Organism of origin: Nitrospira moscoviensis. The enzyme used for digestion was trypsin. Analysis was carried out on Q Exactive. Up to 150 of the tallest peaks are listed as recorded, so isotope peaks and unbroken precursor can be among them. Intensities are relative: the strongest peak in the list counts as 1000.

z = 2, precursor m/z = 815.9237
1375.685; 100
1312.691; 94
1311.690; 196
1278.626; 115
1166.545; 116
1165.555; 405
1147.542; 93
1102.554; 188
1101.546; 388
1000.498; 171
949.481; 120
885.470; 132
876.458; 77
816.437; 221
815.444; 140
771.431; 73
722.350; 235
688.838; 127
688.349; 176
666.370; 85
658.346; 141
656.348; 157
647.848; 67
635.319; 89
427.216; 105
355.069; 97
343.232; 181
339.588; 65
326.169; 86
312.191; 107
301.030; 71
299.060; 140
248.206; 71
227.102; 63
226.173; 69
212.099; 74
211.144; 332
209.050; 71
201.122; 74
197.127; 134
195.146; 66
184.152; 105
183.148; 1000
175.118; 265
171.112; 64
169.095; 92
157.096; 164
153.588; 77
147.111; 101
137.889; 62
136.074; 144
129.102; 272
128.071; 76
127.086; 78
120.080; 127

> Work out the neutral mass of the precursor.
A neutral mass of 1629.833 Da follows from (m/z − 1.00728) × 2.

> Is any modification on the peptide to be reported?
Yes, the peptide is modified: oxidation on M13.

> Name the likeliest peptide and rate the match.
VGVPITDNLSALM(ox)ER
Estimated probability: 0.99
Alternatives: nothing close

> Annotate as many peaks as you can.
- 129.10: a2
- 157.10: b2
- 175.12: y1
- 312.19: internal PIT
- 427.22: internal PITD
- 635.32: y5
- 656.35: y12-CH4SO^2
- 688.35: y12^2
- 722.35: y6
- 771.43: y7-CH4SO
- 949.48: y8
- 1101.55: y10-CH4SO
- 1102.55: y10-CH4SO isotope
- 1147.54: y10-H2O
- 1165.56: y10
- 1278.63: y11
- 1311.69: y12-CH4SO
- 1312.69: y12-CH4SO isotope
- 1375.69: y12

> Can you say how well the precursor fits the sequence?
The error is -4.1 ppm, given a calculated m/z of 815.9271.

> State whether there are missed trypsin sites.
None.

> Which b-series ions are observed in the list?
b2.

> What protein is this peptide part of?
4-hydroxy-tetrahydrodipicolinate reductase (dapB, A0A0K2G7A9), residues 54 to 68.